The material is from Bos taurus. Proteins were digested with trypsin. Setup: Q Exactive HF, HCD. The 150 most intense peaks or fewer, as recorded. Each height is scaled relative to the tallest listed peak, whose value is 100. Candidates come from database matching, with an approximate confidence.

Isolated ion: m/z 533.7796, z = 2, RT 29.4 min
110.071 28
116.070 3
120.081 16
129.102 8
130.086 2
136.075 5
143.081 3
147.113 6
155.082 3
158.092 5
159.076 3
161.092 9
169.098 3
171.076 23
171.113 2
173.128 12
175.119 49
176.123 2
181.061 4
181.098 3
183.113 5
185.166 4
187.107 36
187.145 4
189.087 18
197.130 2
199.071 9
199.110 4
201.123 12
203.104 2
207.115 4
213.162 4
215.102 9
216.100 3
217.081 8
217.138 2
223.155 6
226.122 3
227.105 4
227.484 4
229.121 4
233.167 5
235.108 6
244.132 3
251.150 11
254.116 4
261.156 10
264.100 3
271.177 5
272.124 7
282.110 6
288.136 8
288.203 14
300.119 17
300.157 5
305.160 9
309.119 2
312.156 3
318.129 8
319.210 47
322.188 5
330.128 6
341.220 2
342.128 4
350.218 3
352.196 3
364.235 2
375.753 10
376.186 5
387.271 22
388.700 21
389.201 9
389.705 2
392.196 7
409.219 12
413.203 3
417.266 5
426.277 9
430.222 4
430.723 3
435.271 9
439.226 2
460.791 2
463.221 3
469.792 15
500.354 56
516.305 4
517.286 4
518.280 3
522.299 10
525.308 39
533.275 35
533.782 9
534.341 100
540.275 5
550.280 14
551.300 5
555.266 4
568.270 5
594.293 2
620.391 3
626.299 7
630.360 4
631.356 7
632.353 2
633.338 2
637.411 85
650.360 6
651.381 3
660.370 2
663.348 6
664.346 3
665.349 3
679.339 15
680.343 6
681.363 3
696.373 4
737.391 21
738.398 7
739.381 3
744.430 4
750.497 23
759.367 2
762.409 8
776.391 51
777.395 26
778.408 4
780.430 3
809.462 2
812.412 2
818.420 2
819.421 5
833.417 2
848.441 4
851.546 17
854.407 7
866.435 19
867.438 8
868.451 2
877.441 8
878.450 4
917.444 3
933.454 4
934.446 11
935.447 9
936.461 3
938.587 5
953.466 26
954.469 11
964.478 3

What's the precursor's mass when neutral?
1065.545 Da, from (m/z − 1.00728) × 2.

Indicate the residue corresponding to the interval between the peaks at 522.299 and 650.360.
They sit 128.061 apart, and that matches glutamine (Q) (residue mass 128.059).

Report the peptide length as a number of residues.
Peptide length = 9 residues.

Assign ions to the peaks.
- y1, 175.119
- y2, 322.188
- y3, 409.219
- y4, 522.299
- y5, 650.360
- y6, 737.391
- y7, 866.435
- y8, 953.466
- b2, 201.123
- y1-NH3, 158.092
- y2-NH3, 305.160
- y3-NH3, 392.196
- y5-NH3, 633.338
- b2-H2O, 183.113
- b3-H2O, 312.156
- a2, 173.128
- precursor++, 533.782
- F immonium, 120.081
- y1 M+1, 176.123
- y6 M+1, 738.398
- y7 M+1, 867.438
- y8 M+1, 954.469

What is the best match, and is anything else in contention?
1. LSESQLSFR (0.99)
Another precursor seems to contribute: DVDIAYMNK, 2+, precursor 534.75. Ions: y1 147.113, b2 215.102, y2 261.156, b3 330.128, y5 626.299, y6 739.381, y7 854.407